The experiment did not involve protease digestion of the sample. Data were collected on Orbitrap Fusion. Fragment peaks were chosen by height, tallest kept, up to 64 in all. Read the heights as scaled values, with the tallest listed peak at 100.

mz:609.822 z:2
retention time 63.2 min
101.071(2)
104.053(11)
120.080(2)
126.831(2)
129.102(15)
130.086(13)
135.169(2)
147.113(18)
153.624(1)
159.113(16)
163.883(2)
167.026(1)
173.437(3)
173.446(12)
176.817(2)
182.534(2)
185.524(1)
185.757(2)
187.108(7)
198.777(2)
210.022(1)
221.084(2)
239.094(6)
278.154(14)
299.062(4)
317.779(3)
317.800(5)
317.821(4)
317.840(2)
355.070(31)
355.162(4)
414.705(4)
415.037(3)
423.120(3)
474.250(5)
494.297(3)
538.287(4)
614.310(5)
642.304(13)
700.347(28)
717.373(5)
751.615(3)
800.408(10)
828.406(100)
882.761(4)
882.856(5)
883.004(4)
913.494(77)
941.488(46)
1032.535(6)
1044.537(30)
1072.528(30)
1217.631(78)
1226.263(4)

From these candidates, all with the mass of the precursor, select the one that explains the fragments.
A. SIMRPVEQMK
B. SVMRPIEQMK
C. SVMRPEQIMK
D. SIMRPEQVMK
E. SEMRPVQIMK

Candidate C, SVMRPEQIMK. Series b and y, matched ions: 4 for A, 7 for B, 10 for C, 4 for D and 7 for E.

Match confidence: 99%
Fragment matches:
Imm-Q: 101.071
Imm-M: 104.053
y1-H2O: 129.102
y1-NH3: 130.086
y1: 147.113
a2: 159.113
b2: 187.108
y2: 278.154
int(PEQ): 355.162
b7++: 414.705
b4: 474.250
b6: 700.347
a7: 800.408
b7: 828.406
a8: 913.494
b8: 941.488
y8: 1032.535
a9: 1044.537
b9: 1072.528